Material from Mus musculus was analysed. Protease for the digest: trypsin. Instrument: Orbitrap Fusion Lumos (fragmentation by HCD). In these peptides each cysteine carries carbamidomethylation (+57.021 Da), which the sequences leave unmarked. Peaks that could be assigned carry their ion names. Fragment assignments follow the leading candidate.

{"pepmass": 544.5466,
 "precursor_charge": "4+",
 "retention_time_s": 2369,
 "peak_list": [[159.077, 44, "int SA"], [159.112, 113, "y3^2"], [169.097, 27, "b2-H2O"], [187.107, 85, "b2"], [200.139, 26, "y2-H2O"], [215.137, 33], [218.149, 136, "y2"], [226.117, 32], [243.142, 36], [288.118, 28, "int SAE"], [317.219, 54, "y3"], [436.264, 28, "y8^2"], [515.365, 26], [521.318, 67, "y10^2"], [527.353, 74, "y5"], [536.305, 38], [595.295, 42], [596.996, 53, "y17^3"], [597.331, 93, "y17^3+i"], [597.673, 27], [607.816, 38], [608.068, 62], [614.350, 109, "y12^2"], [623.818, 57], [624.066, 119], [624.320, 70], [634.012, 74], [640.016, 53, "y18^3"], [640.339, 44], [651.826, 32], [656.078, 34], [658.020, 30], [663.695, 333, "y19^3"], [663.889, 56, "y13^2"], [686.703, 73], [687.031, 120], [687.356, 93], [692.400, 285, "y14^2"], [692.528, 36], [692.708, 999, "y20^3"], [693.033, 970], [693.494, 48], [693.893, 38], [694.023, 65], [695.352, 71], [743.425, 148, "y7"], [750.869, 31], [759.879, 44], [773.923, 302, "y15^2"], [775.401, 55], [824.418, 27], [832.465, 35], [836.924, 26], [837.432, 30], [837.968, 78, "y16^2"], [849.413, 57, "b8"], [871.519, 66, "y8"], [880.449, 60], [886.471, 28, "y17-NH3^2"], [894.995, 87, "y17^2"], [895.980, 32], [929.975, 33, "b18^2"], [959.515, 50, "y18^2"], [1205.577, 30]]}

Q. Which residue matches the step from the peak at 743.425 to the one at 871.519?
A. Delta = 128.094; match: lysine (K) (residue mass 128.095).

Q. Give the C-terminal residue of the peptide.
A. Lysine, K.

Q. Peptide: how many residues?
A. The peptide has 21 residues.

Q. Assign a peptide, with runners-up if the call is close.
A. VSAENKYGVGEGLKSEPIVAK (prob. 99%)